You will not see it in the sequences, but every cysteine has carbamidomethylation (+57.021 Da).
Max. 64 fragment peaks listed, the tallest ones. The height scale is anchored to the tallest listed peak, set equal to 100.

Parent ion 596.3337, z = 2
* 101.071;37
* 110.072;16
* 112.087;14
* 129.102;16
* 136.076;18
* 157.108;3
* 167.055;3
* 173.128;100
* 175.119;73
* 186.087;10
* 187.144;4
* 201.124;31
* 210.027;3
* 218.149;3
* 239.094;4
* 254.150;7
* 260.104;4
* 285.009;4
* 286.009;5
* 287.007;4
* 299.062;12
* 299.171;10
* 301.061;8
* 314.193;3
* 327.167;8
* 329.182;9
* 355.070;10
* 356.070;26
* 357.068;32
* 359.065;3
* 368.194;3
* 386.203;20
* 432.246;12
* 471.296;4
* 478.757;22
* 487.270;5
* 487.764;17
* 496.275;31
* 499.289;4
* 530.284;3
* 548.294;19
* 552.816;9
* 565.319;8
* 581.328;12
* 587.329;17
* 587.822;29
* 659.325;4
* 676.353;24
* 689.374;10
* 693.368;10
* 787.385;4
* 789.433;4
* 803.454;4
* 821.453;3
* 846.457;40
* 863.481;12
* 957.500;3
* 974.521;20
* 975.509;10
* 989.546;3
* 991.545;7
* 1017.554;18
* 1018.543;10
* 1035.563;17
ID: SLQGIQSFRR
Conf.: 99%
Modifications: none | Precursor error: +0.7 ppm | Share of listed intensity explained: 66% | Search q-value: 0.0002 | Source protein: VWFA domain-containing protein (COL6A2, A0ABI8AFK9) | Position in protein: 125-134 | Taxon: Felis catus | Precursor neutral mass: 1190.653 Da | Order not fixed by the main ion series: S7-R9
Peak assignments: 101.071 -> Imm-Q, 112.087 -> Imm-R-NH3, 157.108 -> y1-H2O+, 173.128 -> a2+, 175.119 -> y1+, 186.087 -> int. QG, 201.124 -> b2+, 299.171 -> int. LQG, 314.193 -> y2-NH3+, 329.182 -> b3+, 368.194 -> b4-H2O+, 386.203 -> b4+, 432.246 -> y7++, 471.296 -> a5+, 487.270 -> y8-H2O++, 487.764 -> y8-NH3++, 496.275 -> y8++, 499.289 -> b5+, 548.294 -> y4-NH3+, 552.816 -> y9++, 565.319 -> y4+, 587.329 -> parent-H2O++, 587.822 -> parent-NH3++, 676.353 -> y5-NH3+, 789.433 -> y6-NH3+, 846.457 -> y7-NH3+, 863.481 -> y7+, 974.521 -> y8-NH3+, 991.545 -> y8+, 1017.554 -> b9+

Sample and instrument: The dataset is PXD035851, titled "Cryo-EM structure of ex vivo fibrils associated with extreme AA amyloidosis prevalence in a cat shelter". Organism(s): Felis catus. Cleavage enzyme: trypsin. Mass spectrometer Q Exactive, fragmentation HCD.